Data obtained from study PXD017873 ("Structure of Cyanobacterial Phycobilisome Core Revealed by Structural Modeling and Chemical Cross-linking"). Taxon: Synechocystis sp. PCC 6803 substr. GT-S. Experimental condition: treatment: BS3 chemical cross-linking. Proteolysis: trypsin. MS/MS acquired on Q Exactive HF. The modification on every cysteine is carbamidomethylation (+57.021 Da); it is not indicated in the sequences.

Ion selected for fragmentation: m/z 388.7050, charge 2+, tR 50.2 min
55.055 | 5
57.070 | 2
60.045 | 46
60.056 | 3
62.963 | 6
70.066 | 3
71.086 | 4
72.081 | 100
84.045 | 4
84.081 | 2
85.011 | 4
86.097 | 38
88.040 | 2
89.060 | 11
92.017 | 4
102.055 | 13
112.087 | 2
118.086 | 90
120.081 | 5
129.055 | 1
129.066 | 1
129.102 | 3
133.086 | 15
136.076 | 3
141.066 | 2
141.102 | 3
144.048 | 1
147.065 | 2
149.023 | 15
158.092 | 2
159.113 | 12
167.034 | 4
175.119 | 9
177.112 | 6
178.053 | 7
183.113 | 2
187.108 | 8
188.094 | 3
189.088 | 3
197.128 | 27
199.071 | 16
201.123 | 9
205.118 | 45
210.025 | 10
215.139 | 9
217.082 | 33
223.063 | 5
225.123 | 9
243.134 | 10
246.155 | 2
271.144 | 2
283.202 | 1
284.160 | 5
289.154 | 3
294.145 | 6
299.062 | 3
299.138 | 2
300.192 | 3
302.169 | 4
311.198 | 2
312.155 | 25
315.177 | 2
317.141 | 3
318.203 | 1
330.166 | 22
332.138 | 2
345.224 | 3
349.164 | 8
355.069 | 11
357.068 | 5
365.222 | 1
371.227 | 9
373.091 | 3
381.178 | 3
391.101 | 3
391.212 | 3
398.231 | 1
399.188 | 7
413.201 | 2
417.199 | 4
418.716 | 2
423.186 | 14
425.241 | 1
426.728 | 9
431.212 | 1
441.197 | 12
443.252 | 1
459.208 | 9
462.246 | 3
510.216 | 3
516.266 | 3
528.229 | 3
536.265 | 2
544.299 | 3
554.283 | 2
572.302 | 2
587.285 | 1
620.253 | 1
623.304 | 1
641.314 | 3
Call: ELSELSV
Estimated confidence: almost certain
Chemical formula: C33H57N7O14
Calculated mass: 775.3963 Da
Mass error: -1.2 ppm
Explained intensity: 62%
Backbone bonds with an ion: 5 of 6
Order not shown by the fragments: E1-L2
Matched peaks:
ion	m/z
imm. V	72.081
y1	118.086
imm. S	60.045
y2	205.118
imm. L/I	86.097
int SE	217.082
b3-18	312.155
b3	330.166
int SE-18	199.071
a1	102.055
b4-18	441.197
b2	243.134
b2-18	225.123
int LS	201.123
b4	459.208
a2	215.139
y2-18	187.108
imm. E-18	84.045
a3	302.169
int SELS	417.199
y5-18	516.266
y3-18	300.192
b6-18	641.314
int SE-28	189.088
b5-18	554.283
int LS-18	183.113
a4	431.212
int LSEL	443.252
y3	318.203